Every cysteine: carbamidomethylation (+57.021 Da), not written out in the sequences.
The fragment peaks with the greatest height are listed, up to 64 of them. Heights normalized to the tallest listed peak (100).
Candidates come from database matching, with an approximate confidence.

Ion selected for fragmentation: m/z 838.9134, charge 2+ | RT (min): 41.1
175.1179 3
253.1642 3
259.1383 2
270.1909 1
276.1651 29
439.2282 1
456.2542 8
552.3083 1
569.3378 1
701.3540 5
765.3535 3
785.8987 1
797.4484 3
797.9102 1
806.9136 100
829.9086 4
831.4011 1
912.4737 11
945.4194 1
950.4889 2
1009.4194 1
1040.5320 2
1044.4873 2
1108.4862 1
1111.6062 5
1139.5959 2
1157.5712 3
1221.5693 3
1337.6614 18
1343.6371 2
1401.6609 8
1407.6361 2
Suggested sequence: IRADIVEN[+0.9840]QVM[+15.9949]DTR (confidence 99%)
Mods: deamidation on N8 and oxidation on M11
Formula: C68H117N21O26S
Bond coverage: 10 of 13
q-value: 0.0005
From protein: Glutathione S-transferase Mu 1 (Gstm1, P10649)
Observed mass: 1675.812 Da
Residues whose order the peaks leave open: I1-R2, A3-D4, M11-D12
Fragment annotation: 175.1179 = y1, 276.1651 = y2, 765.3535 = y6, 1009.4194 = y8, 1108.4862 = y9, 1221.5693 = y10, 1407.6361 = y12, 270.1909 = b2, 456.2542 = b4, 569.3378 = b5, 797.4484 = b7, 912.4737 = b8, 1040.5320 = b9, 1139.5959 = b10, 1401.6609 = b12, 259.1383 = y2-NH3, 701.3540 = y6-CH4SO, 945.4194 = y8-CH4SO, 1044.4873 = y9-CH4SO, 1157.5712 = y10-CH4SO, 1343.6371 = y12-CH4SO, 253.1642 = b2-NH3, 439.2282 = b4-NH3, 552.3083 = b5-NH3, 1337.6614 = b12-CH4SO, 1111.6062 = a10, 806.9136 = precursor-CH4SO(2+), 829.9086 = precursor-H2O(2+)

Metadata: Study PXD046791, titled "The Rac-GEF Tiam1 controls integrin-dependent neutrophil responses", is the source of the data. Species sampled: Mus musculus. The sample: material: neutrophils; treatment: fMLP; bait GST-Rac1-G15A; extract: GST-Rac1-G15A pull-down, high-pH reversed-phase fractions. Cleaved with trypsin. Acquisition details: instrument Orbitrap Fusion Lumos, fragmentation HCD.